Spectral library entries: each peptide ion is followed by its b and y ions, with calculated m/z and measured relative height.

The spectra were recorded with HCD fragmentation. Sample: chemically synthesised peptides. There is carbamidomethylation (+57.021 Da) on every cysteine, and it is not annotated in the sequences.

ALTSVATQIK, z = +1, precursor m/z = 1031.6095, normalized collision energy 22
[286.176, 3] b3
[373.208, 3] b4
[388.255, 38] y3
[472.277, 18] b5
[489.303, 65] y4
[543.314, 25] b6
[560.340, 56] y5
[644.361, 20] b7
[659.409, 10] y6
[746.441, 17] y7
[772.420, 63] b8
[847.488, 16] y8
[885.504, 100] b9

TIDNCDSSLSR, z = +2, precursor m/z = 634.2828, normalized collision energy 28
[175.119, 8] y1
[215.139, 33] b2
[262.151, 9] y2
[330.166, 10] b3
[375.235, 3] y3
[444.209, 4] b4
[462.267, 5] y4
[469.703, 5] y8 2+
[527.217, 7] y9 2+
[549.299, 8] y5
[583.759, 8] y10 2+
[604.240, 5] b5
[664.326, 17] y6
[824.357, 19] y7
[938.400, 22] y8
[1053.427, 100] y9

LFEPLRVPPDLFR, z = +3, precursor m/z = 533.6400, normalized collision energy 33
[175.119, 22] y1
[261.160, 31] b2
[372.706, 9] y6 2+
[435.271, 14] y3
[605.359, 100] y10 2+
[647.351, 11] y5
[669.880, 94] y11 2+
[743.414, 54] y12 2+
[744.404, 26] y6
[843.472, 7] y7

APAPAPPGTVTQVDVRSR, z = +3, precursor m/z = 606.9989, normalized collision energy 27
[169.097, 26] b2
[240.134, 22] b3
[259.164, 6] y4 2+
[337.187, 3] b4
[408.224, 6] b5
[517.320, 3] y4
[609.333, 1] y11 2+
[657.860, 10] y12 2+
[706.386, 50] y13 2+
[741.905, 12] y14 2+
[790.431, 100] y15 2+
[825.950, 41] y16 2+
[859.467, 1] b10
[859.474, 1] y7
[874.476, 2] y17 2+
[1302.669, 1] b14

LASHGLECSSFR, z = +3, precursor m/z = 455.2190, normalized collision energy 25
[175.119, 5] y1
[185.128, 12] b2
[205.113, 2] y3 2+
[233.624, 1] b5 2+
[248.629, 3] y4 2+
[290.166, 2] b6 2+
[322.187, 11] y2
[328.645, 14] y5 2+
[354.687, 13] b7 2+
[393.166, 1] y6 2+
[409.219, 39] y3
[434.703, 7] b8 2+
[466.241, 10] b5
[496.251, 72] y4
[546.748, 26] y9 2+
[579.325, 15] b6
[590.264, 53] y10 2+
[625.783, 100] y11 2+
[656.282, 47] y5
[708.367, 27] b7
[785.325, 13] y6
[868.398, 4] b8
[898.409, 4] y7
[955.430, 18] y8

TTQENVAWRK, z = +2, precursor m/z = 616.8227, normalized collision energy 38
[147.113, 8] y1
[203.103, 18] b2
[303.214, 16] y2
[460.204, 4] b4
[489.293, 26] y3
[515.775, 4] y8 2+
[560.330, 85] y4
[566.299, 4] y9 2+
[659.399, 32] y5
[773.442, 75] y6
[902.484, 100] y7
[1030.543, 58] y8
[1131.591, 4] y9

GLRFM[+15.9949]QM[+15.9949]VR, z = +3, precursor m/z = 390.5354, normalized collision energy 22
[137.597, 1] y2 2+
[164.111, 3] b3 2+
[171.113, 10] b2
[175.119, 13] y1
[211.115, 1] y3 2+
[274.187, 30] y2
[275.144, 4] y4 2+
[311.163, 14] b5 2+
[327.214, 19] b3
[348.662, 6] y5 2+
[375.192, 7] b6 2+
[421.223, 32] y3
[422.196, 10] y6 2+
[448.710, 7] b7 2+
[474.282, 11] b4
[500.247, 100] y7 2+
[549.281, 38] y4
[556.789, 4] y8 2+
[621.318, 13] b5
[696.317, 3] y5
[749.376, 4] b6
[843.385, 1] y6

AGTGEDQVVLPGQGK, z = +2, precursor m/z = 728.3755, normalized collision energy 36
[129.066, 1] b2
[147.113, 1] y1
[204.134, 7] y2
[230.114, 2] b3
[287.135, 1] b4
[332.193, 5] y3
[389.214, 10] y4
[416.178, 2] b5
[486.267, 100] y5
[531.205, 3] b6
[599.351, 21] y6
[659.263, 2] b7
[698.420, 11] y7
[758.332, 2] b8
[797.488, 5] y8
[857.400, 1] b9
[925.547, 1] y9
[1040.573, 2] y10
[1169.616, 1] y11
[1226.638, 1] y12

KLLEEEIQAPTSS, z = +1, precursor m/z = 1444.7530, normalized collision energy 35
[242.186, 8] b2
[294.130, 5] y3
[355.270, 29] b3
[391.182, 63] y4
[462.219, 19] y5
[484.313, 31] b4
[590.278, 6] y6
[613.356, 42] b5
[742.398, 100] b6
[855.482, 74] b7
[983.541, 42] b8
[1054.578, 48] b9
[1151.631, 4] b10